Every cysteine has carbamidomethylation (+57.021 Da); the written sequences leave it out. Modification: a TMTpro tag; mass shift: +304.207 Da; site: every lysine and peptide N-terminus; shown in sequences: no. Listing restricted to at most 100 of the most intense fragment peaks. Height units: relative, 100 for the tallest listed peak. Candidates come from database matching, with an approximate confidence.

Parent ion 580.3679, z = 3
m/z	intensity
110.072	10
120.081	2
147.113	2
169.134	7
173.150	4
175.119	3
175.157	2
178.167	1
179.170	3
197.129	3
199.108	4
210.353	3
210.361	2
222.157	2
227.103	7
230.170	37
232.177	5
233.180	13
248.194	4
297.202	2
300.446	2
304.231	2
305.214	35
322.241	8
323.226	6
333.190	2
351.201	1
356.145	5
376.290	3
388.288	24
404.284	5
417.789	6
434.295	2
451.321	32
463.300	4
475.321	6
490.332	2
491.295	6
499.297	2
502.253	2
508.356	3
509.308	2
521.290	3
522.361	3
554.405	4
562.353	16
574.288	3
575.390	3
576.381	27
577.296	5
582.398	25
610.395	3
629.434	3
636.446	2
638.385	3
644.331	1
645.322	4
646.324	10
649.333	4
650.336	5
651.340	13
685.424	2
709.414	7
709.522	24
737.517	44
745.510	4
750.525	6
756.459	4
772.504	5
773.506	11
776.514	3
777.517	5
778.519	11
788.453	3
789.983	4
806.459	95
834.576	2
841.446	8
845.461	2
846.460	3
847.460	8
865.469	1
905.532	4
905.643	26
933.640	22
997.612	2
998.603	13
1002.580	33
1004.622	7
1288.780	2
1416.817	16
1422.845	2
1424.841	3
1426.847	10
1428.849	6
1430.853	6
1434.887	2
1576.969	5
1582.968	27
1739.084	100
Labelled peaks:
m/z 305.21: whole tag
m/z 356.15: int(PEE)
m/z 417.79: b2++
m/z 434.30: y1-NH3+
m/z 451.32: y1+
m/z 562.35: y2-H2O+
m/z 709.52: a1+
m/z 737.52: b1+
m/z 788.45: y4-H2O+
m/z 806.46: y4+
m/z 834.58: b2+
m/z 905.53: y5+
m/z 905.64: a3+
m/z 933.64: b3+
m/z 1002.58: y6+
m/z 1288.78: b6+
m/z 1739.08: precursor+
Shortlist:
#1 KPVPEEK (prob. 0.98)
PTMs: only the fixed ones
Precursor error: +0.5 ppm
Matched intensity: 47%
Backbone bonds with an ion: 4 of 6
Protein: Titin (TTN, Q8WZ42)
Species: Homo sapiens
Observed mass: 1738.082 Da

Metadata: The sample was taken from Homo sapiens. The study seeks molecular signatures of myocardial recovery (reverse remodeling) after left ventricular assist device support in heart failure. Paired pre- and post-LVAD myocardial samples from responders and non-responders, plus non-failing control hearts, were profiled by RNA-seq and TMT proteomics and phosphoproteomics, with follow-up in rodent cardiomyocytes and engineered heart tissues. Proteins were cut into peptides with trypsin. The instrument used was Q Exactive HF-X. Peaks come from MaxQuant's processed lists, in which most multiply charged fragments are given as 1+.